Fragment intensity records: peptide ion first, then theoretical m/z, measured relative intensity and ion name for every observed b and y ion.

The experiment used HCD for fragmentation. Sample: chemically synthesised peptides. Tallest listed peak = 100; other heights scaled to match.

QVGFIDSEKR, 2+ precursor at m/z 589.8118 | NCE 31
```text
175.1190 -> 40 (y1)
228.1343 -> 27 (b2)
285.1557 -> 4 (b3)
303.2139 -> 25 (y2)
374.2034 -> 10 (y6^2+)
476.2484 -> 16 (y8^2+)
519.2885 -> 37 (y4)
525.7825 -> 4 (y9^2+)
634.3155 -> 72 (y5)
747.3995 -> 55 (y6)
894.4680 -> 10 (y7)
951.4894 -> 100 (y8)
1050.5579 -> 5 (y9)
```

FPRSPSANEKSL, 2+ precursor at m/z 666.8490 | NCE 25
```text
219.1339 -> 6 (y2)
347.2289 -> 15 (y3)
401.2296 -> 5 (b3)
429.2169 -> 3 (b8^2+)
476.2715 -> 4 (y4)
488.2616 -> 4 (b4)
493.7382 -> 12 (b9^2+)
557.7856 -> 82 (b10^2+)
593.3148 -> 7 (y11^2+)
601.3016 -> 100 (b11^2+)
743.3835 -> 10 (b7)
857.4265 -> 15 (b8)
932.4683 -> 4 (y9)
986.4690 -> 61 (b9)
1114.5640 -> 15 (b10)
```

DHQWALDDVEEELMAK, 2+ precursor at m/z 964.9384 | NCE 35
```text
147.1128 -> 12 (y1)
218.1499 -> 14 (y2)
253.0931 -> 100 (b2)
349.1904 -> 14 (y3)
381.1517 -> 62 (b3)
462.2745 -> 11 (y4)
540.7409 -> 3 (b9^2+)
567.2310 -> 14 (b4)
591.3171 -> 7 (y5)
638.2681 -> 17 (b5)
669.7835 -> 2 (b11^2+)
720.3597 -> 7 (y6)
734.3047 -> 2 (b12^2+)
751.3522 -> 6 (b6)
849.4022 -> 6 (y7)
866.3792 -> 2 (b7)
948.4706 -> 5 (y8)
981.4061 -> 6 (b8)
1063.4976 -> 6 (y9)
1080.4745 -> 5 (b9)
1178.5245 -> 8 (y10)
1209.5171 -> 4 (b10)
1291.6086 -> 8 (y11)
1338.5597 -> 2 (b11)
1362.6458 -> 8 (y12)
1467.6023 -> 3 (b12)
1548.7251 -> 3 (y13)
```

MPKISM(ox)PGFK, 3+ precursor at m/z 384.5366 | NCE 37
```text
147.1128 -> 31 (y1)
224.6314 -> 4 (y4^2+)
229.1005 -> 1 (b2)
294.1812 -> 21 (y2)
351.2027 -> 23 (y3)
357.1955 -> 4 (b3)
448.2554 -> 100 (y4)
462.2546 -> 3 (y8^2+)
557.3116 -> 1 (b5)
595.2908 -> 4 (y5)
682.3229 -> 14 (y6)
795.4069 -> 12 (y7)
923.5019 -> 4 (y8)
```